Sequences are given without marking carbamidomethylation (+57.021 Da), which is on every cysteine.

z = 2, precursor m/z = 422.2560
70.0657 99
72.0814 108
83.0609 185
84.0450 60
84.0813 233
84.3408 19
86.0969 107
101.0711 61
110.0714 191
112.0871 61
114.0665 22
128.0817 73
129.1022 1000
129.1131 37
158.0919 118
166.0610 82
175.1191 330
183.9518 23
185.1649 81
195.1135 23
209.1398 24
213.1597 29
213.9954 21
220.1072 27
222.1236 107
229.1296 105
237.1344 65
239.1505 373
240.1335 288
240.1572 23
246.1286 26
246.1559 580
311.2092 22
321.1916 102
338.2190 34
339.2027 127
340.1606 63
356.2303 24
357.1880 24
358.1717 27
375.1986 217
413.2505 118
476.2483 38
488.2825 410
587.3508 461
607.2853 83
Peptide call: KQVLEAR [99%]
Mods: none; Elemental formula: C36H66N12O11; Monoisotopic mass: 842.4974 Da; Precursor error: +0.1 ppm; Matched intensity: 63%; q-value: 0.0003; Precursor neutral mass: 842.497 Da; Order taken from the database: K1-Q2
Fragment annotation: {"Imm-V": 72.0814, "Imm-E-H2O": 84.0450, "Imm-K-NH3": 84.0813, "Imm-L/I": 86.0969, "Imm-Q": 101.0711, "Imm-R-NH3": 112.0871, "Imm-R": 129.1131, "y1-NH3": 158.0919, "y1": 175.1191, "internal-VL-CO": 185.1649, "internal-VL": 213.1597, "y2-NH3": 229.1296, "b2-H2O": 239.1505, "b2-NH3": 240.1335, "y2": 246.1559, "b3-H2O": 338.2190, "b3-NH3": 339.2027, "b3": 356.2303, "y3-H2O": 357.1880, "y3-NH3": 358.1717, "y3": 375.1986, "p-H2O^2": 413.2505, "y4": 488.2825, "y5": 587.3508}

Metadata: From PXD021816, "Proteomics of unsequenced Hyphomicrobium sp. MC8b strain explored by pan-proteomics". Sample source (organism): Hyphomicrobium sp. MC8b. Conditions of this sample: strain: MC8b; material: cells; medium: mineral minimal medium; time: exponential phase; genome: PRJEB40967. Proteolysis was carried out with trypsin. MS used: Q Exactive HF.